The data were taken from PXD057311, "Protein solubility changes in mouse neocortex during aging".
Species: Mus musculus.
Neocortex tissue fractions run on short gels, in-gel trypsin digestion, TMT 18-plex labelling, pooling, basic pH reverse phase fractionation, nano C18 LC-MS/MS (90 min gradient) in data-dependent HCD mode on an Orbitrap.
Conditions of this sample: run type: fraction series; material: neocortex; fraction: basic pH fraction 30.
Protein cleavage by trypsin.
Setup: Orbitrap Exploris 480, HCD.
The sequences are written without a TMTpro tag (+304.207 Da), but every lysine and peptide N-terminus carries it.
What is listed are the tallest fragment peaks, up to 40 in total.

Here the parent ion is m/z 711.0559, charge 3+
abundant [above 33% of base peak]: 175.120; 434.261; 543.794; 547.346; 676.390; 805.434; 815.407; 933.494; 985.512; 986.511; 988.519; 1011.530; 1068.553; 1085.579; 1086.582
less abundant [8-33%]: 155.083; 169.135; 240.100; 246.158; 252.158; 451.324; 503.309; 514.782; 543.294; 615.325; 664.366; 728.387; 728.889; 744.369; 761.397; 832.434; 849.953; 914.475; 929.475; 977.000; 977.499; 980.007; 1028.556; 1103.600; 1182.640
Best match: ELEEQLGPVAEETRAR (prob. 99%)
Elemental formula: C84[13C]7H152N24[15N]2O32; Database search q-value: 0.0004; From protein: Apolipoprotein E (Apoe, P08226); Species: Mus musculus
Ion assignments: y1 175.120, y2 246.158, y4 503.309, y4^2 252.158, y6 761.397, y7 832.434, y9 1028.556, y9^2 514.782, y10 1085.579, y10^2 543.294, y13^2 728.387, b1 434.261, b2 547.346, b3 676.390, b4 805.434, b5 933.494, b7 1103.600, y5-NH3 615.325, y6-NH3 744.369, y7-NH3 815.407, y8-NH3 914.475, y9-NH3 1011.530, y10-NH3 1068.553, b7-NH3 1086.582, b8-H2O 1182.640, internal-GP 155.083, y10^2 13C 543.794, y13^2 13C 728.889